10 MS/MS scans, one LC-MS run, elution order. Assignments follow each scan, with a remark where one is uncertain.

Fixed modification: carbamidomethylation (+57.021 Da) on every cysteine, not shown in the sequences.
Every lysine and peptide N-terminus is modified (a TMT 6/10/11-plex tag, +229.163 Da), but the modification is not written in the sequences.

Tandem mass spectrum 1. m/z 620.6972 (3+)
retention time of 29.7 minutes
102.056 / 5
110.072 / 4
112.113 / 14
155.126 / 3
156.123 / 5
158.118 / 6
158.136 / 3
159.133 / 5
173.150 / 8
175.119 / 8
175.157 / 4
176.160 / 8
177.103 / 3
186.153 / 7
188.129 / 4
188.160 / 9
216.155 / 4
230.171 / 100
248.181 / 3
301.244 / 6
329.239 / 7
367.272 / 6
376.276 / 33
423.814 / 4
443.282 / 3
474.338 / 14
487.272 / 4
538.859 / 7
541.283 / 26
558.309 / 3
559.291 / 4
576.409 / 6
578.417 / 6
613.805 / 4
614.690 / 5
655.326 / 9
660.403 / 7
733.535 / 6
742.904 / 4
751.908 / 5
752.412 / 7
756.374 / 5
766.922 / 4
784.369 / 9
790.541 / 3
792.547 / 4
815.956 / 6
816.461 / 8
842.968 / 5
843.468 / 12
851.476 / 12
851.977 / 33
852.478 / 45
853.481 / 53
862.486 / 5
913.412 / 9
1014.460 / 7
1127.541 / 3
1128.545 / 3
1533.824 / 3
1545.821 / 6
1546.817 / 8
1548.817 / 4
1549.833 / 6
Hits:
* VDD[Dehydrated]NEETIKK: 45%
* VD[Dehydrated]DNEETIKK: 45%
Localization is not certain.
Labelled peaks (best match):
376.276  y1
733.535  y2
367.272  y2 2+
423.814  y3 2+
474.338  y4 2+
538.859  y5 2+
660.403  y7 2+
329.239  b1
541.283  b3
655.326  b4
784.369  b5
913.412  b6
1014.460  b7
1127.541  b8
742.904  b9 2+
301.244  a1
756.374  a5
614.690  precursor-H2O 3+
102.056  immonium E
230.171  whole tag
1128.545  b8 13C

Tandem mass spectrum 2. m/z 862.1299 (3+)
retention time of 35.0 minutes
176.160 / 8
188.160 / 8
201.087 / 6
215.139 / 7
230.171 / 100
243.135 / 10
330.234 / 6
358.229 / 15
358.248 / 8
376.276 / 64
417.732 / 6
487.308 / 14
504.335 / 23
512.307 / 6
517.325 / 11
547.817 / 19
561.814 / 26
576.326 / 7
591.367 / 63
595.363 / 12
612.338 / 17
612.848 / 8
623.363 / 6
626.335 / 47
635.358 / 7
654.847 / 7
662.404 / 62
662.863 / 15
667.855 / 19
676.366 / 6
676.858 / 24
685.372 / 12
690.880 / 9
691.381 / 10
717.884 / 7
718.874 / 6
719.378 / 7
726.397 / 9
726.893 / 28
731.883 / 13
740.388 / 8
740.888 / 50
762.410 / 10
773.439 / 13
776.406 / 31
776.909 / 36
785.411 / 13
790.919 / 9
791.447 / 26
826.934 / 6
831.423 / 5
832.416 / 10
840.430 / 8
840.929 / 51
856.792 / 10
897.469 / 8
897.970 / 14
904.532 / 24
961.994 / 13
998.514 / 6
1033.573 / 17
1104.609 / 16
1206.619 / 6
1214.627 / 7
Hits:
* QAAGARGPSPETGAAAM[Oxidation]AE[Methyl]SIIIR: 35%
* something unlisted: 65%
Labelled peaks:
1033.573  y9
1104.609  y10
731.883  y14 2+
719.378  y22 3+
358.229  b1
561.814  b10 2+
626.335  b11 2+
676.858  b12 2+
740.888  b14 2+
776.406  b15 2+
667.855  b12-H2O 2+
330.234  a1
230.171  whole tag
776.909  b15 2+ 13C

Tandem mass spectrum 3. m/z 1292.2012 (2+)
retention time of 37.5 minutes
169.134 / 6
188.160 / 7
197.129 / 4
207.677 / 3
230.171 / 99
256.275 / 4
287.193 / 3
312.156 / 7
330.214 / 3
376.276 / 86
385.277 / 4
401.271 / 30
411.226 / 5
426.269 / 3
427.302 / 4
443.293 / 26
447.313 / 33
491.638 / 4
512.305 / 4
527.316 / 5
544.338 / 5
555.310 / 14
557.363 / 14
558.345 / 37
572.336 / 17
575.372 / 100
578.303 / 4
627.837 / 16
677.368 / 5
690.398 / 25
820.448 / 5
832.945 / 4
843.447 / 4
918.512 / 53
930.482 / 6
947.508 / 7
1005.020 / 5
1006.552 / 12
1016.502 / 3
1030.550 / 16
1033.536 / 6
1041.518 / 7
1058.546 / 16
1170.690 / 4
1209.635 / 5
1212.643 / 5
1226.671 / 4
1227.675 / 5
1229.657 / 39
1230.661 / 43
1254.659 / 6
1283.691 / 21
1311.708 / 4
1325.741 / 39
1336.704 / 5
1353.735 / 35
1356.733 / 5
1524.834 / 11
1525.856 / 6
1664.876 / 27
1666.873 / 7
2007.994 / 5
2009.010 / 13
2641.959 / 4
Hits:
* GREPSSSQPVVPVDVEDQAK at M+1: 99%
Labelled peaks:
376.276  y1
447.313  y2
575.372  y3
690.398  y4
918.512  y6
1033.536  y7
1229.657  y9
1524.834  y12
287.193  b1
443.293  b2
572.336  b3
843.447  b6
930.482  b7
1058.546  b8
1254.659  b10
627.837  b10 2+
1353.735  b11
677.368  b11 2+
1664.876  b14
832.945  b14 2+
2007.994  b17
557.363  y3-H2O
558.345  y3-NH3
1016.502  y7-NH3
1212.643  y9-NH3
1311.708  y10-NH3
426.269  b2-NH3
555.310  b3-NH3
1041.518  b8-NH3
1336.704  b11-NH3
544.338  a3
1030.550  a8
1226.671  a10
1325.741  a11
169.134  int(PV-CO)
197.129  int(PV)
312.156  int(PVD)
411.226  int(VPVD)
230.171  whole tag
1227.675  a10 13C
1230.661  y9 13C
2009.010  b17 13C

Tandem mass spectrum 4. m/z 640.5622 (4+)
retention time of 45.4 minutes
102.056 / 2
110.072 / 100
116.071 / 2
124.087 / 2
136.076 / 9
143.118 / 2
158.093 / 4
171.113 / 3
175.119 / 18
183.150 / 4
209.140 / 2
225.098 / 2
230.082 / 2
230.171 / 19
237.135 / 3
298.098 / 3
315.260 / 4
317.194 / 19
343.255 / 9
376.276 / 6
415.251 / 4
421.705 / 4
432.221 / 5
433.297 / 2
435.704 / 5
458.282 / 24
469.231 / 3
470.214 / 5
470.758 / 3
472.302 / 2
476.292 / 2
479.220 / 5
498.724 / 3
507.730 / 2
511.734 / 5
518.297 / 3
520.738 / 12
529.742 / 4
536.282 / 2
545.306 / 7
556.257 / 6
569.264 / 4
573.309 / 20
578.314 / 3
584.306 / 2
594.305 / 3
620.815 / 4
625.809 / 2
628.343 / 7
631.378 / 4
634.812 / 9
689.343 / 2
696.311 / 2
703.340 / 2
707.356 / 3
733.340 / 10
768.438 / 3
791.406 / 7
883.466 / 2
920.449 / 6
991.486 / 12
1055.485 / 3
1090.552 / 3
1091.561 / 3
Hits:
* LDN[Deamidated]CHSTPLHVAEYM[Oxidation]LDAAR: 99%
Labelled peaks:
175.119  y1
317.194  y3
432.221  y4
545.306  y5
1055.485  y9
343.255  b1
458.282  b2
573.309  b3
733.340  b4
435.704  b5 2+
479.220  b6 2+
529.742  b7 2+
634.812  b9 2+
703.340  b10 2+
469.231  b10 3+
158.093  y1-NH3
628.343  y6-CH4SO
791.406  y7-CH4SO
920.449  y8-CH4SO
991.486  y9-CH4SO
1090.552  y10-CH4SO
470.214  b6-H2O 2+
520.738  b7-H2O 2+
569.264  b8-H2O 2+
625.809  b9-H2O 2+
315.260  a1
143.118  int(VA-CO)
171.113  int(VA)
209.140  int(HV-CO)
225.098  int(HS)
237.135  int(HV)
298.098  int(CH)
102.056  immonium E
110.072  immonium H
136.076  immonium Y
230.171  whole tag
1091.561  y10-CH4SO 13C

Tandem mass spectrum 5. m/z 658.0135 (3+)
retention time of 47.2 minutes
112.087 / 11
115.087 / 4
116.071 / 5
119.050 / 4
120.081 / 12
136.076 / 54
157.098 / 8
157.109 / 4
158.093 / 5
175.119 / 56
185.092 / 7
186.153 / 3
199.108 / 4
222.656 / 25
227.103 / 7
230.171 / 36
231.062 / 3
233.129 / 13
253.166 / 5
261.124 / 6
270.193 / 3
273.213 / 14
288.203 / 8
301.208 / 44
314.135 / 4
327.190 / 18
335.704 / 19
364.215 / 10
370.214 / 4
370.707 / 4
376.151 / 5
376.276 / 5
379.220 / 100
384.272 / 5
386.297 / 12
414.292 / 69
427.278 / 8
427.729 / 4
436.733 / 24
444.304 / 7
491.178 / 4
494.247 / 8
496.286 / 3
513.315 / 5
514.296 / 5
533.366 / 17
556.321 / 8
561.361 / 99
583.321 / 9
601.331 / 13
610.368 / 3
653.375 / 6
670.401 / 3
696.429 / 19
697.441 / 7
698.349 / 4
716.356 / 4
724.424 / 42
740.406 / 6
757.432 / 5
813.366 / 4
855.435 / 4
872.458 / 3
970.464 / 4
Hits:
* ALFYPYN[Deamidated]DSPELRR at M+1: 90%
Labelled peaks:
175.119  y1
444.304  y3
222.656  y3 2+
670.401  y5
335.704  y5 2+
757.432  y6
379.220  y6 2+
872.458  y7
436.733  y7 2+
494.247  y8 2+
301.208  b1
414.292  b2
561.361  b3
724.424  b4
157.109  y1-H2O
158.093  y1-NH3
427.278  y3-NH3
556.321  y4-NH3
653.375  y5-NH3
327.190  y5-NH3 2+
740.406  y6-NH3
370.214  y6-H2O 2+
370.707  y6-NH3 2+
855.435  y7-NH3
427.729  y7-H2O 2+
970.464  y8-NH3
273.213  a1
386.297  a2
533.366  a3
696.429  a4
157.098  int(SP-CO)
185.092  int(SP)
199.108  int(PE-CO)
227.103  int(PE)
231.062  int(N[Deamidated]D)
233.129  int(YP-CO)
261.124  int(YP)
270.193  int(LR)
314.135  int(SPE)
376.151  int(PYN[Deamidated])
491.178  int(PYN[Deamidated]D)
496.286  int(PELR)
112.087  immonium R-NH3
120.081  immonium F
136.076  immonium Y
230.171  whole tag

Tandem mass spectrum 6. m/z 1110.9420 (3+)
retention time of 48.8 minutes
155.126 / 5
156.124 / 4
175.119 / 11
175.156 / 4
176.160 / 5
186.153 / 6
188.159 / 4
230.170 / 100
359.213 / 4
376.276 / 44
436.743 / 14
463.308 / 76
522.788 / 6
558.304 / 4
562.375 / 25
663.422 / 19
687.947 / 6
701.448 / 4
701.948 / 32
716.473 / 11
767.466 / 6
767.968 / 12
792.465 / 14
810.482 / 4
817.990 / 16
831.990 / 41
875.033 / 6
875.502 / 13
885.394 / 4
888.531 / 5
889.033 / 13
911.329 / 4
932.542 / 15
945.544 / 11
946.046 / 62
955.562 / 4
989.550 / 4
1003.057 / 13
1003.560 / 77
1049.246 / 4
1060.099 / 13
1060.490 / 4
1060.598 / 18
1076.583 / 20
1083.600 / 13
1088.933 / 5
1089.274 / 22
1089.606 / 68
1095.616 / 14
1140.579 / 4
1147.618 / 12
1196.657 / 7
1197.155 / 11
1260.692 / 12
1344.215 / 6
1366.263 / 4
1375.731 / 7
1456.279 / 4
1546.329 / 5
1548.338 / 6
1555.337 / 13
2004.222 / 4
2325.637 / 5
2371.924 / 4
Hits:
* EKSELKMEIDDLASNM[Oxidation]ETVSK at M+1: 99%
Labelled peaks:
376.276  y1
463.308  y2
562.375  y3
663.422  y4
792.465  y5
1140.579  y8
359.213  b1
716.473  b2
932.542  b4
701.948  b6 2+
767.466  b7 2+
831.990  b8 2+
888.531  b9 2+
946.046  b10 2+
1003.560  b11 2+
1060.099  b12 2+
1095.616  b13 2+
875.502  y6-CH4SO
989.550  y7-CH4SO
1076.583  y8-CH4SO
1147.618  y9-CH4SO
1260.692  y10-CH4SO
1375.731  y11-CH4SO
1089.274  precursor-CH4SO 3+
230.170  whole tag
767.968  b7 2+ 13C
889.033  b9 2+ 13C
1060.598  b12 2+ 13C
1089.606  precursor-CH4SO 3+ 13C

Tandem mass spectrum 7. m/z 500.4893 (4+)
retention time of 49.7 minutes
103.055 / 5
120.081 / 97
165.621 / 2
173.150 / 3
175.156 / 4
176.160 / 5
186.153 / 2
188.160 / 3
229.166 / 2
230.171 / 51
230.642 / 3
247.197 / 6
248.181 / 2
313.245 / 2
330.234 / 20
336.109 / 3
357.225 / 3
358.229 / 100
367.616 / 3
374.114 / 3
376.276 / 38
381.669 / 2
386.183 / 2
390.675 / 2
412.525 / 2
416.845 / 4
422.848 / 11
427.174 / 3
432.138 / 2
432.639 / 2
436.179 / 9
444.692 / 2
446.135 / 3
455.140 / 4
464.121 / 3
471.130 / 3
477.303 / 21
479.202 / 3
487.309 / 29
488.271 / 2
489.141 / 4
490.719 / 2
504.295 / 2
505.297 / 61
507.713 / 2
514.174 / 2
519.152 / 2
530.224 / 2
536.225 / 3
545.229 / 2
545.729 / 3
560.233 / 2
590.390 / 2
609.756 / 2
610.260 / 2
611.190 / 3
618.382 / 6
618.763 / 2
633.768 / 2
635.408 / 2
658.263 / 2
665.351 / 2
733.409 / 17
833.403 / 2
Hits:
* QFLDFGSSNACEK, carrying a calcium ion in place of two protons (+37.947 Da) at an undetermined site: 90%
Labelled peaks:
376.276  y1
444.692  y5 2+
560.233  y8 2+
633.768  y9 2+
358.229  b1
505.297  b2
618.382  b3
733.409  b4
436.179  y5-NH3 2+
479.202  y6-H2O 2+
488.271  b2-NH3
330.234  a1
477.303  a2
590.390  a3
120.081  immonium F
230.171  whole tag

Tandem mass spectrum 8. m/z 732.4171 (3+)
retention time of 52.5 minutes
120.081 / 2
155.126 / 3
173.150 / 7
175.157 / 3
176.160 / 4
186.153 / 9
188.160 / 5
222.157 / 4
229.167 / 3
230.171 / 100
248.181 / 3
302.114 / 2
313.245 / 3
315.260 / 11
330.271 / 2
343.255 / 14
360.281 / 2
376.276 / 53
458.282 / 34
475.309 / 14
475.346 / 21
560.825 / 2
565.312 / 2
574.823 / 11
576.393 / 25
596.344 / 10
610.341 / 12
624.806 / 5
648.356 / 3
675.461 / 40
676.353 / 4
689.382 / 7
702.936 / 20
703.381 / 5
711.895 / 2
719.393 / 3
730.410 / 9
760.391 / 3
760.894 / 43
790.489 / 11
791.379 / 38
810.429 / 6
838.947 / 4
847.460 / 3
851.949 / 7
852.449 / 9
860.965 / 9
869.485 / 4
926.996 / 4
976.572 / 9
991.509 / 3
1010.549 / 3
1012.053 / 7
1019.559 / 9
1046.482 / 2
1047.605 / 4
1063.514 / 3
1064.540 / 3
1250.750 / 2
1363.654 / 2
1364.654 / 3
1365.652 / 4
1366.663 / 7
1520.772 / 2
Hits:
* LDW[Dioxidation]DKAWDVTVK: 90%
Labelled peaks:
376.276  y1
475.346  y2
576.393  y3
675.461  y4
790.489  y5
976.572  y6
1047.605  y7
702.936  y8 2+
869.485  y10 2+
926.996  y11 2+
343.255  b1
458.282  b2
676.353  b3
791.379  b4
574.823  b5 2+
610.341  b6 2+
703.381  b7 2+
1520.772  b8
760.894  b8 2+
810.429  b9 2+
851.949  b10-H2O 2+
315.260  a1
648.356  a3
302.114  int(WD)
730.410  int(DKAW)
230.171  whole tag
852.449  b10-H2O 2+ 13C

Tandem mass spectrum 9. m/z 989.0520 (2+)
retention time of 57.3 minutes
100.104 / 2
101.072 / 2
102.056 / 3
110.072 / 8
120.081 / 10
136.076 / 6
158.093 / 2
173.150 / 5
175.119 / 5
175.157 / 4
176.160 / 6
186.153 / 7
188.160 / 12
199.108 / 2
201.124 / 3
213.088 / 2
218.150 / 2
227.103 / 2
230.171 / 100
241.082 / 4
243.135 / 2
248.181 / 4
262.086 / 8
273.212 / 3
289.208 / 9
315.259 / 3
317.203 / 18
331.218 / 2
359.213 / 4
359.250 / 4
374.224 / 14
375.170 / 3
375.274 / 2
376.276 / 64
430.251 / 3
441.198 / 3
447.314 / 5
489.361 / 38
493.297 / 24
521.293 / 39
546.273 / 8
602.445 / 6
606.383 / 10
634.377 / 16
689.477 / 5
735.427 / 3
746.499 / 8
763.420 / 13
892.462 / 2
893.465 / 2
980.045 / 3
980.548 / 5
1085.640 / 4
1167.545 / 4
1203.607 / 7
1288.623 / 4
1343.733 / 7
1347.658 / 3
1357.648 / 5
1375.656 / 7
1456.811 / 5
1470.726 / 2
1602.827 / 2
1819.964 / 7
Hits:
* SGFIEED[Dehydrated]ELGSILK: 75%
* SGFIEEDE[Dehydrated]LGSILK: 15%
Localization is not certain.
Labelled peaks (best match):
376.276  y1
489.361  y2
602.445  y3
689.477  y4
746.499  y5
1085.640  y8
1343.733  y10
1456.811  y11
317.203  b1
374.224  b2
521.293  b3
634.377  b4
763.420  b5
892.462  b6
1288.623  b10
1375.656  b11
359.250  y1-NH3
1357.648  b11-H2O
1470.726  b12-H2O
289.208  a1
493.297  a3
606.383  a4
735.427  a5
1347.658  a11
980.045  precursor-H2O 2+
980.548  precursor-NH3 2+
201.124  int(SI)
243.135  int(IE)
102.056  immonium E
120.081  immonium F
230.171  whole tag
893.465  b6 13C

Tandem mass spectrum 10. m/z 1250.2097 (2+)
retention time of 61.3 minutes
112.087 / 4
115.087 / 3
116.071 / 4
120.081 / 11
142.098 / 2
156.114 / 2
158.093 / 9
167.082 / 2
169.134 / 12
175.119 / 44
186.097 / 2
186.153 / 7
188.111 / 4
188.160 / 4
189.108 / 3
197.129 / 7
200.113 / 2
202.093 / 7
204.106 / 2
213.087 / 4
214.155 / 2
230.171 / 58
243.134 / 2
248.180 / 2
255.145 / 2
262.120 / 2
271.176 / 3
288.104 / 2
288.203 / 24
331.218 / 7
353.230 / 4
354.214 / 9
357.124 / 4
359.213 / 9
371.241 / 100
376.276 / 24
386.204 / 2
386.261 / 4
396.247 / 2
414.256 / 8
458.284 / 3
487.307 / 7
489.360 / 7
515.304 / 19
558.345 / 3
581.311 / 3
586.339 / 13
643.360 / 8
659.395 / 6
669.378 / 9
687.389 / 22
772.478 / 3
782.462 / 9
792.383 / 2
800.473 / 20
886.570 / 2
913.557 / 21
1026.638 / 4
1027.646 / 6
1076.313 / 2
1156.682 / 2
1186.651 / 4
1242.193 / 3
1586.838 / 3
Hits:
* PSTATLLLEAQAATGFLVDPVR: 90%
Labelled peaks:
175.119  y1
371.241  y3
414.256  b2
515.304  b3
586.339  b4
687.389  b5
800.473  b6
913.557  b7
1026.638  b8
158.093  y1-NH3
353.230  y3-H2O
354.214  y3-NH3
396.247  b2-H2O
669.378  b5-H2O
782.462  b6-H2O
386.261  a2
487.307  a3
558.345  a4
659.395  a5
772.478  a6
169.134  int(PV-CO)
197.129  int(PV)
213.087  int(DP)
243.134  int(LE)
112.087  immonium R-NH3
120.081  immonium F
230.171  whole tag

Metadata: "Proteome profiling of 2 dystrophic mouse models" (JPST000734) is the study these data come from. Sampled organism(s): Mus musculus. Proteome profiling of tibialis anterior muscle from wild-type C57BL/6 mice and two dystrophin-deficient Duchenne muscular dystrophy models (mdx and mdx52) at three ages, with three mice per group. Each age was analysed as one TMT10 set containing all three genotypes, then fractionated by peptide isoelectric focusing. The sample: strain: C57BL/6 background; material: tibialis anterior muscle; health: mixed: healthy and Duchenne muscular dystrophy models; time: 16 weeks of age; multiplexed genotypes: wild type, mdx, mdx52 (3 mice each); fraction: IEF fraction 41. The digest was prepared with trypsin. The peptide ions were fragmented by HCD; the mass spectrometer was Q Exactive.